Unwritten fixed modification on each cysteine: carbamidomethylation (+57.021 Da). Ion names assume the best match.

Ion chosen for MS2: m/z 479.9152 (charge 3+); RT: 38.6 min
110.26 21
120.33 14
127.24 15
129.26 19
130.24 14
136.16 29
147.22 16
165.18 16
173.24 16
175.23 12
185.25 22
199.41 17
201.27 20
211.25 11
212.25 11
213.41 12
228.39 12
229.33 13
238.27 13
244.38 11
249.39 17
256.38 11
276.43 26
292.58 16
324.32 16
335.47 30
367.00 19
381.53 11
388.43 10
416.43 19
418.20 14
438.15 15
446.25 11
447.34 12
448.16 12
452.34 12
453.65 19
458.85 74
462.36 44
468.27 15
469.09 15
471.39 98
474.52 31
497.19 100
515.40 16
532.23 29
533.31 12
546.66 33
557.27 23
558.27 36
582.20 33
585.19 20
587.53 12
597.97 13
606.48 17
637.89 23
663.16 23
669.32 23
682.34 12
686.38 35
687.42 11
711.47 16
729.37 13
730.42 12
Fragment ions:
mz,ion
175.23,y(1)
532.23,y(5)
669.32,y(6)
335.47,y(6)^2+
448.16,y(8)^2+
497.19,y(9)^2+
582.20,y(11)^2+
446.25,b(4)
546.66,y(10)^2+ or b(10)^2+
110.26,immonium H
533.31,y(5) iso1
Interpretation: M[+15.9949]QAVPLLHGEGNR 85%
Modified residues: oxidation on M1; Elemental formula: C60H100N20O19S; Explained intensity: 23%

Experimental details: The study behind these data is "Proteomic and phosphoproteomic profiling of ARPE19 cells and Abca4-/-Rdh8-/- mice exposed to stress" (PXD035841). The study covers Homo sapiens and Mus musculus. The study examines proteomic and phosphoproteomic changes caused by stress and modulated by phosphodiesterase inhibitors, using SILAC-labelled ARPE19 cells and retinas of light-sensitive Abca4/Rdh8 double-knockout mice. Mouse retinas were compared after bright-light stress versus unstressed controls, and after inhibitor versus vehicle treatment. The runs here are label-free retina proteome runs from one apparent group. Recorded for this sample: genotype: Abca4-/-Rdh8-/- double knockout; material: retina. The protease used was trypsin. MS/MS on Orbitrap Fusion Lumos, fragmentation by HCD. Fragments were measured at unit resolution, so match them within 0.5 m/z.